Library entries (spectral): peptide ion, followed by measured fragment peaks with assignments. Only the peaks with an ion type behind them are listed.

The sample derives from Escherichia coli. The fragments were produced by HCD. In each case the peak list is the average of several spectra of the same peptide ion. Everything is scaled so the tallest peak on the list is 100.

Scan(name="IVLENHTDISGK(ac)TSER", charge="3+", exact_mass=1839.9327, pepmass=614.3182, data=[(175.119, 48, "y1"), (185.165, 100, "a2"), (213.160, 42, "b2"), (492.242, 20, "y4"), (636.808, 16, "y11²⁺"), (693.836, 14, "y12²⁺"), (719.369, 21, "y6"), (805.897, 19, "y14-H2O²⁺"), (806.394, 56, "y7"), (814.893, 54, "y14²⁺"), (864.431, 20, "y15²⁺"), (919.481, 18, "y8"), (1034.511, 21, "y9"), (1135.560, 28, "y10")])
Estimated confidence: 99%